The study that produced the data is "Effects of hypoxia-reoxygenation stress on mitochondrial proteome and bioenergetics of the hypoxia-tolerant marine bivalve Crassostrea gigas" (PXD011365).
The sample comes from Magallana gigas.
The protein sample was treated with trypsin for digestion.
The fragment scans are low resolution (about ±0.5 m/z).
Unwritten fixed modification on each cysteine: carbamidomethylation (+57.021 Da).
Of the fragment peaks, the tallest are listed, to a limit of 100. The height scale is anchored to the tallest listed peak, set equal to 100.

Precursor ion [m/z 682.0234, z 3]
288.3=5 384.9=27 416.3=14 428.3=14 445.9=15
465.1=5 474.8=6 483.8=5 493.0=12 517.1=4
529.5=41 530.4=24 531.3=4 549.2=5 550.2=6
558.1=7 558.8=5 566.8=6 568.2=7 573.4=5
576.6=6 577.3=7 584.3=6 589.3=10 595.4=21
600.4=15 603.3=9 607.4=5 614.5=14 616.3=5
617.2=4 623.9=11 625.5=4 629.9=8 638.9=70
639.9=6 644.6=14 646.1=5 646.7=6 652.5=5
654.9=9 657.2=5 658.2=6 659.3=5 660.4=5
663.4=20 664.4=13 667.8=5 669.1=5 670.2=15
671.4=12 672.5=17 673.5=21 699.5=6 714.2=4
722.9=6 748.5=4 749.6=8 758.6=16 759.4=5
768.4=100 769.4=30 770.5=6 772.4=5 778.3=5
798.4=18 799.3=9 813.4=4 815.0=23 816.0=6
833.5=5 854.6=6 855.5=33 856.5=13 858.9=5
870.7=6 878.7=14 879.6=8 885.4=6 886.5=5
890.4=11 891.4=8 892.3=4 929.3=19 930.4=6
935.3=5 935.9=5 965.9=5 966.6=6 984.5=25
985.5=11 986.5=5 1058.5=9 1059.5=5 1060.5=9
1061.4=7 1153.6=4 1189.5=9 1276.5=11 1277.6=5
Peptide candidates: {"ALKEAADVMMESPAAIQLR": "high"}
Chemical formula: C87H150N24O28S2 | Theoretical neutral mass: 2043.0493 Da | Precursor mass error: -0.4 ppm | Explained intensity: 56% | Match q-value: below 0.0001 | Neutral mass: 2043.048 Da | Stretches of unproven order: A1-A6, L18-R19
Annotation: 288.3 y2 | 384.9 y7²⁺ | 416.3 y3 | 428.3 y8²⁺ | 493.0 y9²⁺ | 529.5 y4 | 584.3 b6 | 595.4 b11²⁺ | 600.4 y5 | 623.9 y11²⁺ | 629.9 b12-H2O²⁺ | 638.9 b12²⁺ | 671.4 y6 | 673.5 y12²⁺ | 699.5 b7 | 758.6 b15²⁺ | 768.4 y7 | 769.4 y7 isotope | 798.4 b8 | 799.3 b8 isotope | 815.0 b16²⁺ | 855.5 y8 | 856.5 y8 isotope | 929.3 b9 | 984.5 y9 | 985.5 y9 isotope | 1060.5 b10 | 1061.4 b10 isotope | 1189.5 b11 | 1276.5 b12 | 1277.6 b12 isotope